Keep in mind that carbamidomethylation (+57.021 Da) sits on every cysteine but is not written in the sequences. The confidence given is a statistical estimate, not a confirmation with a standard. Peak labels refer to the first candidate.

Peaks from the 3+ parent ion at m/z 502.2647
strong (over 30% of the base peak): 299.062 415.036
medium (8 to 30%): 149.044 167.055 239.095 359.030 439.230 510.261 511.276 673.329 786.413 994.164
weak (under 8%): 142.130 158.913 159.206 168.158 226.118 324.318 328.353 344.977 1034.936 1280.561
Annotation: y3 439.23, y4 510.26, y5 673.33, y6 786.41
Hits:
1. GNTAVYLLYAYTR	90%
PTMs: none; Monoisotopic mass: 1503.7722 Da; Share of listed intensity explained: 21%; Backbone bonds with an ion: 4 of 12; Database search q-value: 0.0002; Organism: Caenorhabditis elegans; Stretches of unproven order: G1-L7, Y11-R13

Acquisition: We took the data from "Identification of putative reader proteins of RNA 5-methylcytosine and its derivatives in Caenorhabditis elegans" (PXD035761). organism=Caenorhabditis elegans. Experimental condition: material: whole worm lysate, RNA bait pulldown; time: gravid adult; medium: NGM plates with E. coli HB101. Proteolysis: trypsin. Tandem mass spectra were obtained on Q Exactive. Fragment peaks have been charge-reduced to 1+ wherever their charge could be determined.